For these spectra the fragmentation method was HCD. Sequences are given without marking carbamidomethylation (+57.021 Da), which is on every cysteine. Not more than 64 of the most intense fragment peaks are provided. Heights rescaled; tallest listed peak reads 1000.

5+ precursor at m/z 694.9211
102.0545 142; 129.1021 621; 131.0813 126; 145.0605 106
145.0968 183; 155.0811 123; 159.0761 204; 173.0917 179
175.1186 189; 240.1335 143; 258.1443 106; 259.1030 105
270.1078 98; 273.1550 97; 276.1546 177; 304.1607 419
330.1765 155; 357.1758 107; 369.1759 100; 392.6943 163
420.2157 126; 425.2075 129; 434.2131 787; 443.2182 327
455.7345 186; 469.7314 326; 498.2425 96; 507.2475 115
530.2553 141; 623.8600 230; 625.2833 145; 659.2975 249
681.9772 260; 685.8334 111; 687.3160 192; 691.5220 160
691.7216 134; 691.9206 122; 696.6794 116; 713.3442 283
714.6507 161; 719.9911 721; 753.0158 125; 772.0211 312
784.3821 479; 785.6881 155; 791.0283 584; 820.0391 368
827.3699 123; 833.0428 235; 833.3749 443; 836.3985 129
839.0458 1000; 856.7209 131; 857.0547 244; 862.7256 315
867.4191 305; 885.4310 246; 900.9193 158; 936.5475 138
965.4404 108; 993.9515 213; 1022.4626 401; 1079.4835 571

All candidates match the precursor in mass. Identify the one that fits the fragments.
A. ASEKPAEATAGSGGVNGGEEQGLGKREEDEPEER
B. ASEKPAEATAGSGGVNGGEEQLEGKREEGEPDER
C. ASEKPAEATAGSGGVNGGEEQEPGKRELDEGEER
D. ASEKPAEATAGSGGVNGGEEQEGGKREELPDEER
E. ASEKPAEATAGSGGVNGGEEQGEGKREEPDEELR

The peptide is ASEKPAEATAGSGGVNGGEEQGLGKREEDEPEER (A). The counts of b and y ions that match are 27 for A, 24 for B, 24 for C, 25 for D and 24 for E.

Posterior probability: 0.99
Ion assignments: 102.05 immonium E | 131.08 a2 | 145.06 internal GS | 145.10 internal AT-CO | 155.08 internal AT-H2O | 159.08 b2 | 173.09 internal AT | 175.12 y1 | 240.13 internal EK-H2O | 258.14 internal EK | 259.10 internal GSGG | 270.11 b3-H2O | 304.16 y2 | 357.18 b7^2+ | 369.18 internal PAEA | 392.69 b8^2+ | 434.21 b9-H2O^2+ | 443.22 b9^2+ | 469.73 b10-H2O^2+ | 498.24 b11-H2O^2+ | 507.25 b11^2+ | 530.26 y4 | 659.30 y5 | 681.98 y18^3+ | 687.32 y11^2+ | 691.52 precursor-NH3^5+ | 691.72 precursor-NH3^5+ iso1 | 691.92 precursor-NH3^5+ iso2 | 713.34 b7 | 719.99 y19^3+ | 753.02 y20^3+ | 772.02 y21^3+ | 784.38 b8 | 791.03 y22^3+ | 820.04 y23^3+ | 827.37 b19-NH3^2+ | 836.40 y14^2+ | 839.05 y24^3+ | 862.73 y25^3+ | 867.42 b9-H2O | 885.43 b9 | 900.92 y15^2+ | 965.44 y16^2+ | 993.95 y17^2+ | 1022.46 y18^2+ | 1079.48 y19^2+